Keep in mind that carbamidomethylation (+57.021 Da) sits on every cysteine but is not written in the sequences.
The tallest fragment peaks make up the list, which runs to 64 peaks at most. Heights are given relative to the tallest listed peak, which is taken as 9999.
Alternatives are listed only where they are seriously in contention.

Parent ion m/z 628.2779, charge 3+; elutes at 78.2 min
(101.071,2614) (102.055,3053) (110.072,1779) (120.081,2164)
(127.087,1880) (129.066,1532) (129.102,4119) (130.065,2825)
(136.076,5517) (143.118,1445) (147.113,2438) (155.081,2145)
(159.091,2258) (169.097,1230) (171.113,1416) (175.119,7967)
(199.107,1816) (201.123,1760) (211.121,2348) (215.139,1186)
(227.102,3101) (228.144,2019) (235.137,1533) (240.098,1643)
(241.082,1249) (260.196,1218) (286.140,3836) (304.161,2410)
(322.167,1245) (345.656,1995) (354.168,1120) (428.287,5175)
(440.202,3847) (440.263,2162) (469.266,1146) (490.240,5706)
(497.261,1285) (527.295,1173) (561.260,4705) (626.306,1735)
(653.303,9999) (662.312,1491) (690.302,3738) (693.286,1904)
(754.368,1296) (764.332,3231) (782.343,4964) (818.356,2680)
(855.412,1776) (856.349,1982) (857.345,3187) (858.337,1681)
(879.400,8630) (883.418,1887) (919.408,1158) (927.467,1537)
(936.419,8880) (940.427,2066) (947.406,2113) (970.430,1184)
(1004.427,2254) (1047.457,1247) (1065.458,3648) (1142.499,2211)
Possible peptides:
- ARWM(ox)EQEGPEYWER, 0.40
- RAWM(ox)EQEGPEYWER, 0.25
- ARW(ox)MEQEGPEYWER, 0.10
Peak labels (best match):
(101.071,2614)(imm. Q) (102.055,3053)(imm. E) (110.072,1779)(?) (120.081,2164)(?)
(127.087,1880)(internal GP-CO) (129.066,1532)(?) (129.102,4119)(?) (130.065,2825)(?)
(136.076,5517)(imm. Y) (143.118,1445)(?) (147.113,2438)(?) (155.081,2145)(internal GP)
(159.091,2258)(imm. W) (169.097,1230)(?) (171.113,1416)(?) (175.119,7967)(y1)
(199.107,1816)(internal PE-CO) (201.123,1760)(?) (211.121,2348)(b2-NH3) (215.139,1186)(?)
(227.102,3101)(internal PE) (228.144,2019)(b2) (235.137,1533)(?) (240.098,1643)(?)
(241.082,1249)(?) (260.196,1218)(?) (286.140,3836)(?) (304.161,2410)(y2)
(322.167,1245)(?) (345.656,1995)(b5++) (354.168,1120)(?) (428.287,5175)(?)
(440.202,3847)(y6++) (440.263,2162)(?) (469.266,1146)(?) (490.240,5706)(y3)
(497.261,1285)(b4-CH4SO) (527.295,1173)(?) (561.260,4705)(b4) (626.306,1735)(b5-CH4SO)
(653.303,9999)(y4) (662.312,1491)(a5) (690.302,3738)(b5) (693.286,1904)(?)
(754.368,1296)(?) (764.332,3231)(y5-H2O) (782.343,4964)(y5) (818.356,2680)(b6)
(855.412,1776)(?) (856.349,1982)(?) (857.345,3187)(?) (858.337,1681)(?)
(879.400,8630)(y6) (883.418,1887)(?) (919.408,1158)(a7) (927.467,1537)(?)
(936.419,8880)(y7) (940.427,2066)(b8-CH4SO) (947.406,2113)(b7) (970.430,1184)(?)
(1004.427,2254)(b8) (1047.457,1247)(y8-H2O) (1065.458,3648)(y8) (1142.499,2211)(?)

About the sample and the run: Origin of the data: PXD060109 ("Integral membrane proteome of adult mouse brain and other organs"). The biological source of the sample is Mus musculus. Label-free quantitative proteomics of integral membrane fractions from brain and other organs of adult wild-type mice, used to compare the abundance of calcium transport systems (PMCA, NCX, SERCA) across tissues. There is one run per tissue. Recorded for this sample: genotype: wild type; material: spleen; extract: integral membrane fraction (carbonate-extracted); time: adult. Peptides were generated by digestion with trypsin.